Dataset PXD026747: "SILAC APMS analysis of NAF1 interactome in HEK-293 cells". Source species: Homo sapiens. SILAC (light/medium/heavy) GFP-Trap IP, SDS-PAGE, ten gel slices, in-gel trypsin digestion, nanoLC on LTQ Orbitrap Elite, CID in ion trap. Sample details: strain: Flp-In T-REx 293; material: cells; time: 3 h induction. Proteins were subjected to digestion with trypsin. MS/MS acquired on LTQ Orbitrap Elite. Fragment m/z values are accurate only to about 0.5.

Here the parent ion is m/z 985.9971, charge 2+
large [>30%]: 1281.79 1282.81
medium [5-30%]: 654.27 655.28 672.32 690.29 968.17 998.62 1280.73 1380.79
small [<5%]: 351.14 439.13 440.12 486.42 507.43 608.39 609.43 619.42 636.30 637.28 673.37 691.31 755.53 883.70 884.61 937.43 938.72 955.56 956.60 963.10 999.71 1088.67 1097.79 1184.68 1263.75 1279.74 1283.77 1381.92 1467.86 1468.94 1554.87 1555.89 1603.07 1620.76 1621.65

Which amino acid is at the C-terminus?
Arginine (R)

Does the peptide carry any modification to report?
Yes. What should be reported: a heavy SILAC label on R20.

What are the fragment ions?
507.43  y5
608.39  y6
672.32  b8-H2O
690.29  b8
691.31  b8 M+1
755.53  y7
883.70  y8
884.61  y8 M+1
955.56  b11-H2O
998.62  y9
999.71  y9 M+1
1184.68  y11
1263.75  y12-H2O
1281.79  y12
1282.81  y12 M+1
1380.79  y13
1381.92  y13 M+1
1467.86  y14
1468.94  y14 M+1
1554.87  y15
1555.89  y15 M+1
1620.76  b17
1621.65  b17 M+1

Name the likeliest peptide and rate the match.
GSGSQSSVPSVDQFTGVGIR(+6.02)
Certainty: 99%

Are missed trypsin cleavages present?
None were missed.

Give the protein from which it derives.
Structural maintenance of chromosomes protein 3 (SMC3, Q9UQE7), residues 1080 to 1099.